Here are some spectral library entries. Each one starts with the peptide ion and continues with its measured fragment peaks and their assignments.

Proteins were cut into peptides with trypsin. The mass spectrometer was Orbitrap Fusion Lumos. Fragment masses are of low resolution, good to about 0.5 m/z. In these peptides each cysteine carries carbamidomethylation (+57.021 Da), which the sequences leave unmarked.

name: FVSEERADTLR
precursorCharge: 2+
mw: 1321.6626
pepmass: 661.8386
masses: [175.1, 219.2, 247.2, 366.3, 389.3, 430.8, 530.3, 538.9, 575.3, 579.9, 584.6, 588.5, 590.3, 600.4, 609.2, 617.7, 622.1, 639.8, 640.6, 644.5, 653.1, 714.3, 715.4, 746.8, 775.5, 804.4, 843.4, 875.5, 917.6, 934.5, 946.6, 972.5, 1016.6, 1035.6, 1059.5, 1104.5, 1120.7, 1148.6, 1158.7, 1166.7]
heights: [17, 24, 9, 18, 56, 24, 10, 9, 13, 8, 9, 10, 7, 8, 11, 7, 17, 22, 11, 17, 64, 7, 14, 8, 8, 11, 9, 11, 11, 100, 9, 11, 12, 15, 84, 12, 15, 37, 8, 7]
ion: ["y1", "a2", "b2", "y6(2+)", "y3", "y7(2+)", null, "y9(2+)", "y5 or b5-17", null, null, "y10(2+)", null, null, null, null, null, null, null, null, "parent-18(2+)", "y6-17", null, null, null, null, "y7-17", null, "b8-17", "b8", null, "y8-17", null, "b9", "y9-17", null, null, "b10", "y10-17", null]
Est. probability: 0.99